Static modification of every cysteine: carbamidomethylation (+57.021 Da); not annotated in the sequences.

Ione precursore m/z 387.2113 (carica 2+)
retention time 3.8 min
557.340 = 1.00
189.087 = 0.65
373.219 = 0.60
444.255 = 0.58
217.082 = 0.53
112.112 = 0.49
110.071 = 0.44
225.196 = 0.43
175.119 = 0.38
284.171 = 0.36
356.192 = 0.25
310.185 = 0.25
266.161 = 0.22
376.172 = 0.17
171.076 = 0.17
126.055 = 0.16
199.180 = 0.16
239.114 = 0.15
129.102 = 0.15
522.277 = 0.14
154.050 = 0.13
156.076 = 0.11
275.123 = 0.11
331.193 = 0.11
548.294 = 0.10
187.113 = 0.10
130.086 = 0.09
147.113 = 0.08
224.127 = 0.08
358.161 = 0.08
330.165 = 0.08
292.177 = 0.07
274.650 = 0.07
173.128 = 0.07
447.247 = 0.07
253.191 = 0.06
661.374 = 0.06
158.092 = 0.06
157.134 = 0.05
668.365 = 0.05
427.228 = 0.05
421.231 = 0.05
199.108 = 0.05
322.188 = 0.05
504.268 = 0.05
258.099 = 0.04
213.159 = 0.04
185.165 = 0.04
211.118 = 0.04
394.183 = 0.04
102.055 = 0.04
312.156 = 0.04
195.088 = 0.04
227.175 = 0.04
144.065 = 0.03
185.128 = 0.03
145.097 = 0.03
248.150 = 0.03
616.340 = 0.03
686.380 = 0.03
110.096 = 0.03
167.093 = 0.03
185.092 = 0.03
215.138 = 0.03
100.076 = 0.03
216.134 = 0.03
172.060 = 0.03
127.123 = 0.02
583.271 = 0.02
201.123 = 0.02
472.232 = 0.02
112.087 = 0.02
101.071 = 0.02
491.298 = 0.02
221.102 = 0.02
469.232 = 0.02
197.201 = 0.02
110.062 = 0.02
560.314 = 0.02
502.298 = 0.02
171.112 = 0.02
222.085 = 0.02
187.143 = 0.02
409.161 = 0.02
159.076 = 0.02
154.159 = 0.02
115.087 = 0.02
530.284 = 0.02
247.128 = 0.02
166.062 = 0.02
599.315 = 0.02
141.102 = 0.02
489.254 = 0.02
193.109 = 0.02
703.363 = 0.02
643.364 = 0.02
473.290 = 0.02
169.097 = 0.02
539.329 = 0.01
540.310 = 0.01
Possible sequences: {"SELAPTR": "85%", "SEIAPTR": "10%"}
Leucine and isoleucine cannot be told apart here.
Mods: none
Elemental formula: C32H56N10O12
Error: +0.2 ppm
Explained intensity: 43%
Observed mass: 772.408 Da
Stretches of unproven order: P5-T6
Interpreted peaks, assuming the first:
Imm-E: 102.055
Imm-R-NH3: 112.087
int. AP-CO: 141.102
int. LA-CO: 157.134
y1-NH3: 158.092
int. AP: 169.097
int. PT-CO: 171.112
y1: 175.119
int. LA: 185.128
a2: 189.087
int. PT: 199.108
b2: 217.082
b3-H2O: 312.156
b3: 330.165
y3-NH3: 356.192
y3: 373.219
y4-NH3: 427.228
y4: 444.255
y5-H2O: 539.329
y5-NH3: 540.310
y5: 557.340
y6-H2O: 668.365
y6: 686.380

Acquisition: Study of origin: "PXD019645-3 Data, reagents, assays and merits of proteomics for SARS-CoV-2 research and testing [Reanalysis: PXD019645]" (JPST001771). The sample: material: cells. Proteolytic enzyme: trypsin. MS instrument: Orbitrap Fusion Lumos.